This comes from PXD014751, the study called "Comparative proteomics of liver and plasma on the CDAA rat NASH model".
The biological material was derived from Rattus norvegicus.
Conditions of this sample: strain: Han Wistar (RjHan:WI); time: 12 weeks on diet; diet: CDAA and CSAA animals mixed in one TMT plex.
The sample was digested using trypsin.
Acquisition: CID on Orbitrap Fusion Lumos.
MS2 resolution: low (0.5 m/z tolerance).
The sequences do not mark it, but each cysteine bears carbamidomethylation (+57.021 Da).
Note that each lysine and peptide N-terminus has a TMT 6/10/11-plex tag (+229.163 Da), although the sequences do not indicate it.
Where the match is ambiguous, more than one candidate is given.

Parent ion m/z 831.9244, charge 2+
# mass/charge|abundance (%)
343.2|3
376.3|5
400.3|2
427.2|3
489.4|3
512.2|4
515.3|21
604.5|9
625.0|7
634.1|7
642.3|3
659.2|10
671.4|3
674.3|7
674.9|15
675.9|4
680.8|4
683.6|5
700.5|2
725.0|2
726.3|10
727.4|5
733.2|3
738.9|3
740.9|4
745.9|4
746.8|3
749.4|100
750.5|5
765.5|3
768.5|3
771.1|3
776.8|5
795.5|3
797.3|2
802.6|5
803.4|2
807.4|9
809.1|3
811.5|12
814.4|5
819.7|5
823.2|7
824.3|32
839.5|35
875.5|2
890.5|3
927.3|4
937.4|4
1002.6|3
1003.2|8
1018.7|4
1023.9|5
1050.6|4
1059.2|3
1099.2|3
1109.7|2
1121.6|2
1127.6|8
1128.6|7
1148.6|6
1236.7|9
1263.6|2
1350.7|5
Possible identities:
1. GIDPNLPNWNFF (prob. 99%)
PTMs: only the fixed ones
Theoretical neutral mass: 1661.8405 Da
Mass error: -3.7 ppm
Matched intensity: 32%
From protein: Acyl-CoA dehydrogenase family member 11 (Acad11, B3DMA2)
Location: 296-307
Organism: Rattus norvegicus
Neutral mass: 1661.834 Da
Termini: one end was not made by the enzyme
Residues the ladder does not order: G1-I2, P4-N5, P7-N8
Annotated peaks: 400.3 is b2, 427.2 is y3, 515.3 is b3, 726.3 is b5, 807.4 is y6-NH3, 811.5 is a6, 824.3 is y6, 839.5 is b6, 937.4 is y7, 1050.6 is b8, 1148.6 is y9, 1236.7 is b9, 1263.6 is y10, 1350.7 is b10